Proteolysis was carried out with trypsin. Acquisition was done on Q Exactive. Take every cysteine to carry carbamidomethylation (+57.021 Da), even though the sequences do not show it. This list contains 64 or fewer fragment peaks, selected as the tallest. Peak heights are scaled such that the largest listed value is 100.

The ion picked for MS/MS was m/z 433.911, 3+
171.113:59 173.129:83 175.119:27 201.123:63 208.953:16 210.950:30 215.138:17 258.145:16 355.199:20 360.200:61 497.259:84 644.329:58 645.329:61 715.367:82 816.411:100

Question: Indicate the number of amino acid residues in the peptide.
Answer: A total of 12 residues.

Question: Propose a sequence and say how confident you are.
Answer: GILSLTAFHQGR, 0.99

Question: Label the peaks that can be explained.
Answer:
ion	m/z
y1	175.119
y3	360.200
y4	497.259
y5	644.329
y6	715.367
y7	816.411
b2	171.113
int. LS-CO	173.129
int. LS	201.123
int. LT	215.138

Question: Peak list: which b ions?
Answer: b2.

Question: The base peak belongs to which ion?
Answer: Identity of m/z 816.411: y7 - the last 7 residues (TAFHQGR), charge 1+.

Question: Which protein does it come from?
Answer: Mitochondrial carrier protein (THAPSDRAFT_3932, B8BWD2, Thalassiosira pseudonana), residues 279 to 290.

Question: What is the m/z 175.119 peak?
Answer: m/z 175.119 is y1: the last residue (R), charge 1+.